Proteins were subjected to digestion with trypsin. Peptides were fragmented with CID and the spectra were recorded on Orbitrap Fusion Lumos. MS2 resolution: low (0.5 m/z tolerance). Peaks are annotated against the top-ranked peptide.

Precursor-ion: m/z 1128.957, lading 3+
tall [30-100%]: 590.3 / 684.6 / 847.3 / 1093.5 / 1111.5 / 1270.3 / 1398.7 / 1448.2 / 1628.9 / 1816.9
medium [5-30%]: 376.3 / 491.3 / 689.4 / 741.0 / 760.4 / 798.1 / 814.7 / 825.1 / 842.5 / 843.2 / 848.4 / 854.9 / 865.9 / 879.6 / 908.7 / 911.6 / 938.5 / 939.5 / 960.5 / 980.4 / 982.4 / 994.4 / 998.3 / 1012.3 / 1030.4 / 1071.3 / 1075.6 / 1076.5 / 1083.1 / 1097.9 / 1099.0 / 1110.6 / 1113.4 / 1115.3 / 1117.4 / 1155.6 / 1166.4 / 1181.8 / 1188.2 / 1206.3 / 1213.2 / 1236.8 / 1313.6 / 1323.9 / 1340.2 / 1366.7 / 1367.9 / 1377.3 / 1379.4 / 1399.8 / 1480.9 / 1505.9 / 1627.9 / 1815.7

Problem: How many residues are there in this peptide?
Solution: Length: 28 residues.

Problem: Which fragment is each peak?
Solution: 376.3: y1, 491.3: y2, 590.3: y3, 684.6: b11^2, 689.4: y4, 741.0: b12^2, 760.4: y5, 843.2: b14^2, 847.3: y6, 879.6: y15^2, 908.7: b15^2, 938.5: b7, 939.5: b7+i, 960.5: y7, 994.4: b17^2, 1075.6: y8, 1076.5: y8+i, 1099.0: b19^2, 1155.6: b20^2, 1213.2: b21^2, 1313.6: b23^2, 1367.9: b11, 1398.7: y11, 1399.8: y11+i, 1448.2: b26^2, 1480.9: b12, 1627.9: b13, 1815.7: b15

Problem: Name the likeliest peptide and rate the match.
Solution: {"(tmt)-VEAPQALSENVLFGMGNPLLDISAVVDK(tmt)": "99%"}